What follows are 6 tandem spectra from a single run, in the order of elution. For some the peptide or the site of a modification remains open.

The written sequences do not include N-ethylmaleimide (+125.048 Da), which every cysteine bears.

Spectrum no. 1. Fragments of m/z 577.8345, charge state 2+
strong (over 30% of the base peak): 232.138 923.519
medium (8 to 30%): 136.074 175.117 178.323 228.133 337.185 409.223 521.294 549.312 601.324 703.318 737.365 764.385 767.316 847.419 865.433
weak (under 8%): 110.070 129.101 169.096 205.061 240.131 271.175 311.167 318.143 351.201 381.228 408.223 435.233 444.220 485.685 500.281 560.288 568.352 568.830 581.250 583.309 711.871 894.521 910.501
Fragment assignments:
y(1) +R: 175.117
y(2) +G: 232.138
y(4) +PD: 444.220
y(9)++: 521.294
b(2) +IN: 228.133
b(8): 923.519
y(8)-NH3: 910.501
b(3)-H2O: 311.167
precursor-H2O++: 568.830
First choice: INTLIRPDGR [95%]
Molecular formula: C49H87N17O15
Intensity explained: 47%
Cleavages seen: 5 of 9
Neutral mass: 1153.654 Da

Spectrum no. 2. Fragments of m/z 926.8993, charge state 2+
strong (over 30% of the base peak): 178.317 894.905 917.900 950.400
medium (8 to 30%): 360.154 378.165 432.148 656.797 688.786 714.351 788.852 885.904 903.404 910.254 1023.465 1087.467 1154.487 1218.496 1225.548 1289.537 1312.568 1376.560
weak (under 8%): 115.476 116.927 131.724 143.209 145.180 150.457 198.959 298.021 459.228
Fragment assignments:
y(8): 950.400
y(9) +H: 1087.467
y(10) +M: 1218.496
y(11) +A: 1289.537
y(12) +S: 1376.560
y(12)++: 688.786
y(14)++ +TV: 788.852
b(3) +EFT: 378.165
b(8): 903.404
y(6)-CH4SO: 714.351
y(9)-CH4SO: 1023.465
y(12)-CH4SO: 1312.568
b(3)-H2O: 360.154
b(4)-H2O: 459.228
precursor-CH4SO++: 894.905
precursor-H2O++: 917.900
First choice: EFTVSAMHGDM(+15.99)EQAQR [90%]
Molecular formula: C75H117N23O28S2
Intensity explained: 70%
Cleavages seen: 7 of 15
Neutral mass: 1851.784 Da

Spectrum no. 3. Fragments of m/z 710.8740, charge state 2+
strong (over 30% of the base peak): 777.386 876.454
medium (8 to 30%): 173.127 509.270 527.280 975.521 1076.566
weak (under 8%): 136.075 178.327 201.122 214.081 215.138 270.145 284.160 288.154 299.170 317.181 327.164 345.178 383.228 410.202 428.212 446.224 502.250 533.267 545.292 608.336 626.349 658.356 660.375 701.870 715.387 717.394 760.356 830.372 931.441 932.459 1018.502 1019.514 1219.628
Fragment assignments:
y(5): 533.267
y(7) +PF: 777.386
y(8) +V: 876.454
y(9) +V: 975.521
y(10) +T: 1076.566
b(4): 345.178
b(5) +T: 446.224
b(6) +V: 545.292
y(7)-NH3: 760.356
b(3)-H2O: 214.081
b(4)-H2O: 327.164
b(5)-H2O: 428.212
b(6)-H2O: 527.280
b(7)-H2O: 626.349
a(4): 317.181
precursor-H2O++: 701.870
int SL-CO: 173.127
int SL: 201.122
int LT: 215.138
int SSL-H2O: 270.145
int SSL: 288.154
First choice: GSSLTVVPFNQGSK [90%]
Molecular formula: C62H101N17O21
Intensity explained: 79%
Cleavages seen: 5 of 13
Neutral mass: 1419.733 Da

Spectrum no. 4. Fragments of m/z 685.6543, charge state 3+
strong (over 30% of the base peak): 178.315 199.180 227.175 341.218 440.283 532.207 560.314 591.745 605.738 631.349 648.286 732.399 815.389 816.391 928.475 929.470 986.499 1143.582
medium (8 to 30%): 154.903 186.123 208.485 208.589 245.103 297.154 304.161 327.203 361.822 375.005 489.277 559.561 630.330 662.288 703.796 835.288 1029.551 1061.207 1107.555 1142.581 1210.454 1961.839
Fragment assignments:
y(4): 489.277
y(5) +A: 560.314
y(6) +A: 631.349
y(7) +T: 732.399
b(7): 835.288
b(9)++ +ID: 532.207
b(10) +F: 1210.454
b(10)++: 605.738
b(11)++ +I: 662.288
b(12)-H2O++: 703.796
First choice: DDDTNHHIDFITAASNLR [90%]
Molecular formula: C86H131N27O32
Intensity explained: 29%
Cleavages seen: 7 of 17
Neutral mass: 2053.941 Da

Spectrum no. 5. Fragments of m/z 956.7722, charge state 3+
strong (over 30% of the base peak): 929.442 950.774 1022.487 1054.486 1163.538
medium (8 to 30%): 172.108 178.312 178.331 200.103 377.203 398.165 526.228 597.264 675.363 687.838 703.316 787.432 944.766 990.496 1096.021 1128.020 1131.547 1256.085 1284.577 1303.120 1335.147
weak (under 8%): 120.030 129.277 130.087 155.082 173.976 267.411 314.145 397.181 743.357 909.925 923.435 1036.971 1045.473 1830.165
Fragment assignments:
y(3) +TEK: 377.203
y(7): 675.363
y(9) +TM(+15.99): 923.435
y(12)++ +HWQ: 687.838
y(18)++: 1054.486
y(19)++ +F: 1128.020
y(20)++ +A: 1163.538
y(22)++ +GQ: 1256.085
y(23)++ +G: 1284.577
b(2) +QA: 200.103
y(1)-NH3: 130.087
y(18)-CH4SO++: 1022.487
y(18)-H2O++: 1045.473
y(19)-CH4SO++: 1096.021
b(5)-H2O: 397.181
b(5)-NH3: 398.165
b(6)-NH3: 526.228
b(7)-NH3: 597.264
b(8)-H2O: 743.357
a(2): 172.108
precursor-H2O+++: 950.774
int GGQA: 314.145
First choice: QATGGQAFPQM(+15.99)VFDHWQTM(+15.99)GGAITEK [90%]
Molecular formula: C125H186N34O40S2
Intensity explained: 72%
Cleavages seen: 10 of 25
Neutral mass: 2867.295 Da

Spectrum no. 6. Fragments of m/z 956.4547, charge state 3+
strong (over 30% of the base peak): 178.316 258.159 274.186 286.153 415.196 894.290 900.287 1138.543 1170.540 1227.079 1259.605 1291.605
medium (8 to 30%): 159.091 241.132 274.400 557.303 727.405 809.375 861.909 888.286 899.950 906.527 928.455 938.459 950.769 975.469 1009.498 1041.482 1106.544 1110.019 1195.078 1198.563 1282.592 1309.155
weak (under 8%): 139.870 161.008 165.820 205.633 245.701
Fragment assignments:
y(2) +VR: 274.186
y(5) +PAD: 557.303
y(7) +GL: 727.405
y(18)++: 1041.482
y(21)++ +GNS: 1170.540
y(22)++ +I: 1227.079
y(23)++ +E: 1291.605
b(2) +WV: 286.153
b(3) +E: 415.196
y(16)-H2O++: 938.459
y(18)-CH4SO++: 1009.498
y(21)-CH4SO++: 1138.543
y(22)-CH4SO++: 1195.078
y(23)-H2O++: 1282.592
b(11)-H2O: 1259.605
a(2): 258.159
precursor-NH3+++: 950.769
W immonium: 159.091
First choice: WVEIGNSGMFRPEM(+15.99)LETM(+15.99)GLPADVR [55%]; alternatively WVEIGNSGM(+15.99)FRPEMLETM(+15.99)GLPADVR [25%]; alternatively WVEIGNSGM(+15.99)FRPEM(+15.99)LETMGLPADVR [10%]
Localization is not certain.
Neutral mass: 2866.342 Da

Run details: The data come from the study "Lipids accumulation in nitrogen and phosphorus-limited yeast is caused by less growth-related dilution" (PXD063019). Organisms in this study: Yarrowia lipolytica and Rhodotorula toruloides. Sample details: strain: IFO0880; material: cells; method: label-free data-dependent acquisition, Orbitrap Fusion Lumos. Proteolytic enzyme: trypsin. Fragmentation by HCD.